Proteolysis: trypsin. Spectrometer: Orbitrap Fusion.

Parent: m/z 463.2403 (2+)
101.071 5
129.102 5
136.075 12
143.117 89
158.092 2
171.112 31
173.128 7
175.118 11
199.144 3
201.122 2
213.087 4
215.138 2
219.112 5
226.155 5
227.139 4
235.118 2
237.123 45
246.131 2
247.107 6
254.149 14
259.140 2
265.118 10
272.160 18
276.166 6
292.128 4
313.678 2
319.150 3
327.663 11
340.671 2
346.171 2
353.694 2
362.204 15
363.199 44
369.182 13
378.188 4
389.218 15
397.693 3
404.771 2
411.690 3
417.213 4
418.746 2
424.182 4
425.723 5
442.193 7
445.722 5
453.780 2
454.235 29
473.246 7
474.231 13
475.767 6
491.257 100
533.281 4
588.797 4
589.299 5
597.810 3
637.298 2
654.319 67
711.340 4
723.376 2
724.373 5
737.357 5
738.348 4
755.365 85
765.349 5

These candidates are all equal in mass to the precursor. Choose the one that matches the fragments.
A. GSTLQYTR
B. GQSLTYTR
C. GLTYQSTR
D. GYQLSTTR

C.

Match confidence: confident
Peaks accounted for:
mz,ion
491.257,y4
143.117,a2
755.365,y6
654.319,y5
237.123,int(TY-CO)
363.199,y3
171.112,b2
454.235,parent-H2O++
272.160,b3
254.149,b3-H2O
369.182,y6-H2O++
474.231,y4-NH3
136.075,immonium Y
175.118,y1
327.663,y5++
265.118,int(TY)
473.246,y4-H2O
276.166,y2
247.107,int(TY-H2O)
101.071,immonium Q
425.723,y7-H2O++
737.357,y6-H2O
378.188,y6++
417.213,b4-H2O
738.348,y6-NH3
292.128,int(YQ)
319.150,y5-NH3++
637.298,y5-NH3
246.131,y4++
158.092,y1-NH3
259.140,y2-NH3
346.171,y3-NH3
215.138,int(LT)